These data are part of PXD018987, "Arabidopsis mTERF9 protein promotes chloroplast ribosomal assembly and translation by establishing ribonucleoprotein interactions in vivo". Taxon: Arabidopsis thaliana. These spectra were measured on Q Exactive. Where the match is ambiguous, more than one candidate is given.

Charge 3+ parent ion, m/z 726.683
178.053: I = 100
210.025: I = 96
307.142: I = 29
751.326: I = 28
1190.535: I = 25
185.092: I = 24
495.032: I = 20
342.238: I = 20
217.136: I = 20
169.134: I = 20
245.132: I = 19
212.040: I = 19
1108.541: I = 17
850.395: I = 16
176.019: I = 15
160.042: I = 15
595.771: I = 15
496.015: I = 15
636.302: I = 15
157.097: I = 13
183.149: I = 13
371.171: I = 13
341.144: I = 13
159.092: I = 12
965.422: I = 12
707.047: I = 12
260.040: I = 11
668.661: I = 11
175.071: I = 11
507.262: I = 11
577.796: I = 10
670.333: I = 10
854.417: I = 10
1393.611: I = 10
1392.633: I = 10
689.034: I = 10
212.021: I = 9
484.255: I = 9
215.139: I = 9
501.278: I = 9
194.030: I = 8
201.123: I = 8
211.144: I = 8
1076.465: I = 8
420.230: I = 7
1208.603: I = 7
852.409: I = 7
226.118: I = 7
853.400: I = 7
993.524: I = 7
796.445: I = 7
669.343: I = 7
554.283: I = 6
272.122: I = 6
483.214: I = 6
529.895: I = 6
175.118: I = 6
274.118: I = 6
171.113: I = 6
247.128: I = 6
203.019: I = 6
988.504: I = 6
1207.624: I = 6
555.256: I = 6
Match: SSPSWLKTTPQDVDESIC(+57.02)K
Estimated confidence: 99%
Modifications: carbamidomethylation on C18
Matched intensity: 31%
From protein: Small ribosomal subunit protein uS15z (RPS13A, P59223)
Location: 21-39
Taxon: Arabidopsis thaliana
Precursor neutral mass: 2177.027 Da
Order taken from the database: S4-K7, P10-Q11, C18-K19
Ions assigned:
178.053: I = 100 [?]
210.025: I = 96 [?]
307.142: I = 29 [y2]
751.326: I = 28 [y6]
1190.535: I = 25 [y10]
185.092: I = 24 [?]
495.032: I = 20 [?]
342.238: I = 20 [?]
217.136: I = 20 [?]
169.134: I = 20 [?]
245.132: I = 19 [y4-H2O++]
212.040: I = 19 [?]
1108.541: I = 17 [?]
850.395: I = 16 [y7]
176.019: I = 15 [?]
160.042: I = 15 [?]
595.771: I = 15 [y10++]
496.015: I = 15 [?]
636.302: I = 15 [y5]
157.097: I = 13 [?]
183.149: I = 13 [?]
371.171: I = 13 [int(PSW)]
341.144: I = 13 [b4-H2O]
159.092: I = 12 [imm W]
965.422: I = 12 [y8]
707.047: I = 12 [?]
260.040: I = 11 [?]
668.661: I = 11 [y17+++]
175.071: I = 11 [b2]
507.262: I = 11 [y4]
577.796: I = 10 [?]
670.333: I = 10 [?]
854.417: I = 10 [?]
1393.611: I = 10 [?]
1392.633: I = 10 [y12]
689.034: I = 10 [?]
212.021: I = 9 [?]
484.255: I = 9 [int(PSWL)]
215.139: I = 9 [?]
501.278: I = 9 [?]
194.030: I = 8 [?]
201.123: I = 8 [?]
211.144: I = 8 [?]
1076.465: I = 8 [y9-NH3]
420.230: I = 7 [y3]
1208.603: I = 7 [?]
852.409: I = 7 [?]
226.118: I = 7 [?]
853.400: I = 7 [?]
993.524: I = 7 [?]
796.445: I = 7 [?]
669.343: I = 7 [?]
554.283: I = 6 [?]
272.122: I = 6 [b3]
483.214: I = 6 [y8++]
529.895: I = 6 [?]
175.118: I = 6 [?]
274.118: I = 6 [?]
171.113: I = 6 [?]
247.128: I = 6 [?]
203.019: I = 6 [?]
988.504: I = 6 [b9]
1207.624: I = 6 [?]
555.256: I = 6 [?]